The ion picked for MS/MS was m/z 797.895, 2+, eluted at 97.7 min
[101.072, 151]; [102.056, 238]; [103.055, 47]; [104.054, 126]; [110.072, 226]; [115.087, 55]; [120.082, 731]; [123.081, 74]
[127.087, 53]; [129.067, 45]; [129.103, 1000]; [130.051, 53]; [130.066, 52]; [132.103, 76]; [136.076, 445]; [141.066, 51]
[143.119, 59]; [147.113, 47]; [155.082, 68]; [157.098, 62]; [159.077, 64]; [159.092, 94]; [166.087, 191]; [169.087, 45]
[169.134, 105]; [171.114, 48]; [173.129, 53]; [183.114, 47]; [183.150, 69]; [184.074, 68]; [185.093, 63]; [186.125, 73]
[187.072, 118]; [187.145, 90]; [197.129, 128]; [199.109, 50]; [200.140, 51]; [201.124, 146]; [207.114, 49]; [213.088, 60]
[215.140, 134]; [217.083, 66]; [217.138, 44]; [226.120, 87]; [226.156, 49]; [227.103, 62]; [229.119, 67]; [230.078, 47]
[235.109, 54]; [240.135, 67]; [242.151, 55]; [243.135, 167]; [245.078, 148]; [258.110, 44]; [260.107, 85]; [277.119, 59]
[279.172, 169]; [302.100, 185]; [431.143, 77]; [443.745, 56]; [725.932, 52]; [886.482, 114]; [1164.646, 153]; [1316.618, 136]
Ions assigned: 166.09 y1 | 279.17 y2 | 1164.65 y10 | 187.07 b2 | 302.10 b3 | 431.14 b4 | 1316.62 b12 | 159.08 a2 | 102.06 E immonium | 120.08 F immonium
Putative IDs:
- ADDEPLGRVSFELF	fairly confident
Mods: none | Elemental formula: C72H107N17O24 | Calculated monoisotopic mass: 1593.7675 Da | Share of listed intensity explained: 28% | Backbone bonds with an ion: 5 of 13 | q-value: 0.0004 | Source protein: Peptidyl-prolyl cis-trans isomerase A (Ppia, P17742) | Protein positions: 12-25 | Measured neutral mass: 1593.775 Da | Order not fixed by the main ion series: A1-D2, P5-E12

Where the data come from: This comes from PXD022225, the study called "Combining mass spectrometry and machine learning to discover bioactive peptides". The sample under study is from Mus musculus. Keep in mind that nobody digested this sample with a protease before measuring it. Ions fragmented via HCD.